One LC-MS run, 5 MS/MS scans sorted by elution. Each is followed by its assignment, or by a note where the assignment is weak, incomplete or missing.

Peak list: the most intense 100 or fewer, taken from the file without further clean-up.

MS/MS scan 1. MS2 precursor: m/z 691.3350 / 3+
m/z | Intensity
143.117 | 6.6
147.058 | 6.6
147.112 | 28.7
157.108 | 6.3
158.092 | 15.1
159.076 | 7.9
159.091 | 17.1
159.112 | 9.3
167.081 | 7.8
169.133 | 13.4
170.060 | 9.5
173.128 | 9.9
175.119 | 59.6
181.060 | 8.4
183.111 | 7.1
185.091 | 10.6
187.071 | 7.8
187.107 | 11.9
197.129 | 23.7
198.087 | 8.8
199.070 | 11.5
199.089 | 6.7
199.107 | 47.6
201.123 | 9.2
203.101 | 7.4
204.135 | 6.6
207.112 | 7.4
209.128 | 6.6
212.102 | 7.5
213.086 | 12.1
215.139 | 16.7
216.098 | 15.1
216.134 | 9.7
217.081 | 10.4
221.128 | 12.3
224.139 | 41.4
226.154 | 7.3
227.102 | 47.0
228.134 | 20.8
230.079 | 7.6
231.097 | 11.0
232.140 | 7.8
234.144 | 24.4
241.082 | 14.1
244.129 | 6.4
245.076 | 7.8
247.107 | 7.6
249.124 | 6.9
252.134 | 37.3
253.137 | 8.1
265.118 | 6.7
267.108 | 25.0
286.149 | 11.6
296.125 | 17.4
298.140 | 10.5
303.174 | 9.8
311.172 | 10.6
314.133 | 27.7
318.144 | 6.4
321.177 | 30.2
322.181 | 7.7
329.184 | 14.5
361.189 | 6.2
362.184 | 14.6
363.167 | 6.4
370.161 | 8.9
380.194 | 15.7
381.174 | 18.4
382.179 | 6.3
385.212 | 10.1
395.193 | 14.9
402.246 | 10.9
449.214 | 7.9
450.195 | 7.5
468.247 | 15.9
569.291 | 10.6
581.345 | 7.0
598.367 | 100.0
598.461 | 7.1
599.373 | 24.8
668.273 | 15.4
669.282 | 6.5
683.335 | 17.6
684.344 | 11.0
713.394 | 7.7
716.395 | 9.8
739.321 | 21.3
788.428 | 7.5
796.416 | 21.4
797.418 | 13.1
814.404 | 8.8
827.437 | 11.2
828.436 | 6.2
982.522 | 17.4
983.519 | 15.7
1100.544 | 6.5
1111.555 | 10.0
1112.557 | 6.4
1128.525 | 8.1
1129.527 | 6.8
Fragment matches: 598.367 is y5; 175.119 is y1; 267.108 is b2; 599.373 is y5 iso1; 739.321 is b6; 380.194 is b3; 668.273 is b5; 158.092 is y1-NH3; 362.184 is b3-H2O; 286.149 is y2-NH3; 827.437 is y7; 402.246 is y3; 385.212 is y3-NH3; 303.174 is y2; 370.161 is b6++; 713.394 is y6; 450.195 is NAYT internal; 581.345 is y5-NH3; 669.282 is b5 iso1; 157.108 is y1-H2O; 828.436 is y7 iso1
Rank 1: HEIC[Propionamide]NAYTELNDPVVQR
Match confidence: 0.75

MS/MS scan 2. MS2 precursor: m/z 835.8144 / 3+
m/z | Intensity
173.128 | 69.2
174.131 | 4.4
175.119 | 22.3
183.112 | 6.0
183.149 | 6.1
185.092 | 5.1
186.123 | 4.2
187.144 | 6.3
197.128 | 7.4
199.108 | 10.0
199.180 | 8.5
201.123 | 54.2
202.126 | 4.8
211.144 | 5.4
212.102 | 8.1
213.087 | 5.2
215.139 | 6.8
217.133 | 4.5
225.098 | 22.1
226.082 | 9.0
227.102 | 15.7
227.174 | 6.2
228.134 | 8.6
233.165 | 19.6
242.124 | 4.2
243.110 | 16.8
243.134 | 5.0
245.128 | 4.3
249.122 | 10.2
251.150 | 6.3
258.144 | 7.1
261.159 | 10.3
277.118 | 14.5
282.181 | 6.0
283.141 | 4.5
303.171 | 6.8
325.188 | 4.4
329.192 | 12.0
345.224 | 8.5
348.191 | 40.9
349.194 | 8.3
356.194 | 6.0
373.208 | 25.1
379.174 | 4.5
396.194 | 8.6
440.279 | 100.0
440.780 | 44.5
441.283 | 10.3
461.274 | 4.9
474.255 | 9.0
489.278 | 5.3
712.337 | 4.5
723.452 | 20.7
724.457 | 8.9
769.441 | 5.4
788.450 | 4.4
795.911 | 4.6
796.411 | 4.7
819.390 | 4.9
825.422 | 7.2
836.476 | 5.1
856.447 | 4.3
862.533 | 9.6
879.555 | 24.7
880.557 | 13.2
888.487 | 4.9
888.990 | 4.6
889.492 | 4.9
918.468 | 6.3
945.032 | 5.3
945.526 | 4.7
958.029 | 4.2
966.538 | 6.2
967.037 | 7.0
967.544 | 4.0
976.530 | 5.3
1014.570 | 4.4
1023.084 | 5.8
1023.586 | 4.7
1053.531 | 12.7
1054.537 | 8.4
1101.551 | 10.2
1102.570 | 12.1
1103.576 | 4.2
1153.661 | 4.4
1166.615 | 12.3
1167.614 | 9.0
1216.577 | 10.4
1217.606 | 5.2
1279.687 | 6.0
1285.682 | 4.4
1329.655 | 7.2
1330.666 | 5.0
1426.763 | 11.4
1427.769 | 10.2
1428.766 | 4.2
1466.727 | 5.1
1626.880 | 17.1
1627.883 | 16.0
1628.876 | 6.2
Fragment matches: 440.279 is y8++; 173.128 is a2; 201.123 is b2; 440.780 is y8++ iso1; 348.191 is b3; 879.555 is y8; 175.119 is y1; 233.165 is FI-CO internal; 1626.880 is b15; 1627.883 is b15 iso1; 880.557 is y8 iso1; 329.192 is y3; 261.159 is FI internal; 441.283 is y8++ iso2; 862.533 is y8-NH3; 199.180 is II-CO internal; 349.194 is b3 iso1; 967.037 is y18++ iso1; 227.174 is II internal; 1628.876 is b15 iso2; 966.538 is y18++; 183.112 is b2-H2O; 282.181 is PAL internal; 1023.084 is y19++; 489.278 is y9-NH3++; 213.087 is PD internal; 185.092 is PD-CO internal; 461.274 is b4; 202.126 is b2 iso1; 1023.586 is y19++ iso1; 1285.682 is b12; 174.131 is a2 iso1; 1014.570 is y19-NH3++; 958.029 is y18-NH3++; 967.544 is y18++ iso2
Rank 1: TVFIIGATNRPDIIDPALLRPGR
Match confidence: 0.90

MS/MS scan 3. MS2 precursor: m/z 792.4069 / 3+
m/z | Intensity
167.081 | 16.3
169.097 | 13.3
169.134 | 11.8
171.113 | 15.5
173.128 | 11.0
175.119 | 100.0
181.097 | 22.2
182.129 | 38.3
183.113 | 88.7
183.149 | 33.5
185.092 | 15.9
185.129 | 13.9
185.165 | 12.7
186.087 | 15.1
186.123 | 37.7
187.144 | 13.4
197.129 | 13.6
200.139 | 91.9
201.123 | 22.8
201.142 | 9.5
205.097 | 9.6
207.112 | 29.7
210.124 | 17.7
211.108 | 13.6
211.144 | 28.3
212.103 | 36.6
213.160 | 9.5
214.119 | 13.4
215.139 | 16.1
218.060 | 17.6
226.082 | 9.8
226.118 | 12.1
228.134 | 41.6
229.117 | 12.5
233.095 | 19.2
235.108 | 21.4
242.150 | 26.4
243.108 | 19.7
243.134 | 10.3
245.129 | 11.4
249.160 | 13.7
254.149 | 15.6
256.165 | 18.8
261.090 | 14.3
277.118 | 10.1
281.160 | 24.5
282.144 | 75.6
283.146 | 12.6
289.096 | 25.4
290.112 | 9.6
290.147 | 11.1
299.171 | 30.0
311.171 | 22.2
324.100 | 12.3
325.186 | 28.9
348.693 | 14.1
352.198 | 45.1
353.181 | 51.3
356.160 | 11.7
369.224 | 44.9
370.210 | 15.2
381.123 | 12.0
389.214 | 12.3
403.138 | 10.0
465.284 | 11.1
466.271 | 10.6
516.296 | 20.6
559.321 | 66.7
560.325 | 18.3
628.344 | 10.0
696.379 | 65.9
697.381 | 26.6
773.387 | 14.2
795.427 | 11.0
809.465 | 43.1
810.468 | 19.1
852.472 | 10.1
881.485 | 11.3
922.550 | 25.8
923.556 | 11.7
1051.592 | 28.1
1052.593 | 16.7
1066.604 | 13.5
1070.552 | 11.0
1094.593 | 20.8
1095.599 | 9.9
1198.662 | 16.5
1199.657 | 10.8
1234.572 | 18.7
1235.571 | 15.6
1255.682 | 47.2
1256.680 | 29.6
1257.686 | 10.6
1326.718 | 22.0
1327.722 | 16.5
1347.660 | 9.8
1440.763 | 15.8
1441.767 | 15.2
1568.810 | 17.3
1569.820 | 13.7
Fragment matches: 175.119 is y1; 200.139 is a2; 282.144 is b3-NH3; 559.321 is y5; 696.379 is y6; 353.181 is b4-NH3; 1255.682 is y11; 352.198 is b4-H2O; 809.465 is y7; 228.134 is b2; 299.171 is b3; 1256.680 is y11 iso1; 1051.592 is y9; 697.381 is y6 iso1; 242.150 is VAA internal; 922.550 is y8; 289.096 is C[Carbamidomethyl]GA internal; 281.160 is b3-H2O; 1326.718 is y12; 243.108 is GAN internal; 810.468 is y7 iso1; 256.165 is AAL internal; 560.325 is y5 iso1; 210.124 is b2-H2O; 218.060 is C[Carbamidomethyl]G internal; 1568.810 is y15; 1052.593 is y9 iso1; 1198.662 is y10; 1327.722 is y12 iso1; 215.139 is EI-CO internal; 1440.763 is y13; 171.113 is VA internal; 370.210 is b4; 1441.767 is y13 iso1; 186.087 is AN internal; 348.693 is y6++; 185.129 is AL internal; 1569.820 is y15 iso1; 211.108 is b2-NH3; 185.165 is LV-CO internal; 283.146 is b3-NH3 iso1; 324.100 is YC[Carbamidomethyl] internal; 389.214 is y3; 381.123 is YC[Carbamidomethyl]G internal; 923.556 is y8 iso1; 290.147 is y2; 465.284 is b5-H2O; 1199.657 is y10 iso1; 466.271 is b5-NH3; 1257.686 is y11 iso2; 243.134 is EI internal; 277.118 is FE internal; 403.138 is C[Carbamidomethyl]GAN internal; 628.344 is y11++; 205.097 is GF internal; 201.142 is a2 iso1; 213.160 is LV internal
Rank 1: QVAALYC[Carbamidomethyl]GANAGFEIIHGLVDR selected as M+1
Match confidence: 0.99

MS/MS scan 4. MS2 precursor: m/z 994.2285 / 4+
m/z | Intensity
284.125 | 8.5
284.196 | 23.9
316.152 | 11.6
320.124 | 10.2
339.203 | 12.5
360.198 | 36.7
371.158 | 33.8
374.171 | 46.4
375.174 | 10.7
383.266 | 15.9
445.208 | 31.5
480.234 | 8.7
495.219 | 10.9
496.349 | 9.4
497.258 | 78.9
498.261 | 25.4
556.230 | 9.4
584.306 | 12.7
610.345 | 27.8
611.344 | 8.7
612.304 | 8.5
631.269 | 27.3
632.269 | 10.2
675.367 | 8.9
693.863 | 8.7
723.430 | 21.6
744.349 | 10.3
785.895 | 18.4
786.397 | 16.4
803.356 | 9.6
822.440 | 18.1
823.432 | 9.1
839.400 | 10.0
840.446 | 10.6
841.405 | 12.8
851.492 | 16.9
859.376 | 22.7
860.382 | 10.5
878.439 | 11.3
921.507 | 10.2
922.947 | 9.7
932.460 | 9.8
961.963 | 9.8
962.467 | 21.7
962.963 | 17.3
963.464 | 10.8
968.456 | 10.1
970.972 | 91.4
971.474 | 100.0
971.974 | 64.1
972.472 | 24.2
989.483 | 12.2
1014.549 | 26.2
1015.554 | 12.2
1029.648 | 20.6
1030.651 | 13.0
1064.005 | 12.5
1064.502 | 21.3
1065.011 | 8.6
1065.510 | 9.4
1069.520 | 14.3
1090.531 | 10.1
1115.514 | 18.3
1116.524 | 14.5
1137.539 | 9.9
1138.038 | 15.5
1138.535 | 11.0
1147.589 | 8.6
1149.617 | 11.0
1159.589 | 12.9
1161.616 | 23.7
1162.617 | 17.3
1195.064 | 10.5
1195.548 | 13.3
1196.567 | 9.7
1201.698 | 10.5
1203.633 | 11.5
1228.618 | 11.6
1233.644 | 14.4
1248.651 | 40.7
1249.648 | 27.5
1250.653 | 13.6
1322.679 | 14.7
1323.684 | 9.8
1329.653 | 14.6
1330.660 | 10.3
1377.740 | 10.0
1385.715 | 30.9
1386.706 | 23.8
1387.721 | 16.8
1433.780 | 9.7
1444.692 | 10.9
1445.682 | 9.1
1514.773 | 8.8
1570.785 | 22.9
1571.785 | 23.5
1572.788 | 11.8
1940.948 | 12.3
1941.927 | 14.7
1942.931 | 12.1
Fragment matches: 971.474 is y17++ iso1; 970.972 is y17++; 497.258 is y4; 971.974 is y17++ iso2; 374.171 is PFE internal; 1248.651 is y10; 360.198 is y3; 371.158 is DGTP internal; 445.208 is PFEA internal; 1385.715 is y11; 610.345 is y5; 1249.648 is y10 iso1; 631.269 is PFEAGE internal; 1014.549 is y8; 498.261 is y4 iso1; 972.472 is y17++ iso3; 1161.616 is y9; 1571.785 is y13 iso1; 1570.785 is y13; 962.467 is y17-NH3++; 723.430 is y6; 1064.502 is y19++ iso1; 785.895 is y13++; 822.440 is b9-H2O; 962.963 is y17-NH3++ iso1; 1162.617 is y9 iso1; 851.492 is y7; 786.397 is y13++ iso1; 1138.038 is y20++ iso1; 1250.653 is y10 iso2; 584.306 is PLPFE internal; 339.203 is b4-H2O; 1064.005 is y19++; 1940.948 is y17; 1015.554 is y8 iso1; 989.483 is prec-NH3++++; 1572.788 is y13 iso2; 316.152 is SID internal; 1138.535 is y20++ iso2; 963.464 is y17-NH3++ iso2; 375.174 is PFE internal iso1; 840.446 is b9; 1195.064 is y21++; 632.269 is PFEAGE internal iso1; 320.124 is DFG internal; 1137.539 is y20++; 961.963 is y17-H2O++; 1065.510 is y19++ iso3; 611.344 is y5 iso1; 480.234 is y4-NH3; 1065.011 is y19++ iso2; 284.125 is GEP internal; 612.304 is b7-H2O
Rank 1: GVSIDGTPLPFEAGEIDFGEPGTN[Deamidated]GQHSFYQLIHQGR selected as M+2
Match confidence: 0.90

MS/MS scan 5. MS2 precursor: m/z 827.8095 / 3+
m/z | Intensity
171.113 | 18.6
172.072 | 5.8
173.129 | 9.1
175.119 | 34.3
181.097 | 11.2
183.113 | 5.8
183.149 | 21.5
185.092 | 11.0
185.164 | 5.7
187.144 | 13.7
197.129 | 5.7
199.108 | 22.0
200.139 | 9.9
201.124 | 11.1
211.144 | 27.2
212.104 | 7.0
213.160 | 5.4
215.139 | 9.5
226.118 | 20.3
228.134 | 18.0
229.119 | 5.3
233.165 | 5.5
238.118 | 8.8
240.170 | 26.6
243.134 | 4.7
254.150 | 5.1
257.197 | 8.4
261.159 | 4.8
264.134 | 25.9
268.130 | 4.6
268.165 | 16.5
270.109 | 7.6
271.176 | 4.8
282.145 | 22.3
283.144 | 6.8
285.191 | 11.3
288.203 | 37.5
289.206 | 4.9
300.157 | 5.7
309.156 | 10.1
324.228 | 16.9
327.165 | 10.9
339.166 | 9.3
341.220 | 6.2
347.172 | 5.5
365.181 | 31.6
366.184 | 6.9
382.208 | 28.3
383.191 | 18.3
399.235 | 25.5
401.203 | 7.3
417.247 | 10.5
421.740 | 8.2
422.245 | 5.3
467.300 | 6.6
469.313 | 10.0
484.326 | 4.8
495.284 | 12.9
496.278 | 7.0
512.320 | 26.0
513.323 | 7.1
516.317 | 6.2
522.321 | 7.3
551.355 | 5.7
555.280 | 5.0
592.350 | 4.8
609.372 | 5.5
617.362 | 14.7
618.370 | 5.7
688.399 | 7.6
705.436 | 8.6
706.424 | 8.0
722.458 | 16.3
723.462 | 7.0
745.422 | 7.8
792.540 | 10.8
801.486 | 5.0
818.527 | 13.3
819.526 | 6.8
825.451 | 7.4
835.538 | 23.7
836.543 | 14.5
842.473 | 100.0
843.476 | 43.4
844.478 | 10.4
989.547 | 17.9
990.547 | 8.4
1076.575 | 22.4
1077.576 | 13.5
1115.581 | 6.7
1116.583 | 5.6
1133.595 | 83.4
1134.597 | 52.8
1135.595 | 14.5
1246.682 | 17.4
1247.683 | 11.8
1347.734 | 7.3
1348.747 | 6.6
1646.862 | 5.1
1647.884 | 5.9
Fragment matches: 842.473 is y7; 1133.595 is y10; 1134.597 is y10 iso1; 843.476 is y7 iso1; 288.203 is y2; 175.119 is y1; 382.208 is b3-NH3; 211.144 is LP internal; 512.320 is b4; 399.235 is b3; 835.538 is b7; 1076.575 is y9; 282.145 is PTT-H2O internal; 199.108 is PT internal; 183.149 is LP-CO internal; 226.118 is PQ internal; 171.113 is IG internal; 228.134 is LN internal; 989.547 is y8; 1246.682 is y11; 324.228 is LPI internal; 268.165 is b2-NH3; 722.458 is b6; 617.362 is y5; 1135.595 is y10 iso2; 836.543 is b7 iso1; 187.144 is TI-CO internal; 1077.576 is y9 iso1; 1247.683 is y11 iso1; 285.191 is b2; 181.097 is PT-H2O internal; 201.124 is TV internal; 327.165 is PQT internal; 417.247 is y3; 844.478 is y7 iso2; 309.156 is PQT-H2O internal; 200.139 is LN-CO internal; 215.139 is TI internal; 173.129 is TV-CO internal; 705.436 is b6-NH3; 990.547 is y8 iso1; 257.197 is a2; 421.740 is y7++; 745.422 is y6; 825.451 is y7-NH3; 401.203 is PTTT internal; 1347.734 is y12; 513.323 is b4 iso1; 723.462 is b6 iso1; 1115.581 is y10-H2O; 1348.747 is y12 iso1; 341.220 is LNL internal; 516.317 is y4; 183.113 is TV-H2O internal; 300.157 is PTT internal; 618.370 is y5 iso1; 197.129 is TI-H2O internal; 1116.583 is y10-H2O iso1; 609.372 is b5; 422.245 is y7++ iso1; 229.119 is VE internal; 1646.862 is y15; 555.280 is PQTVE internal; 289.206 is y2 iso1; 271.176 is y2-NH3; 592.350 is b5-NH3; 484.326 is a4; 243.134 is EL internal
Rank 1: K[Carbamyl]LNLPILPTTTIGSFPQTVELR
Match confidence: 0.50
Close rivals: [Carbamyl]-KLNLPILPTTTIGSFPQTVELR - 0.40
These differ only in where the modification sits.

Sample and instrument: Proteins were digested with trypsin. Tandem mass spectra were obtained by HCD.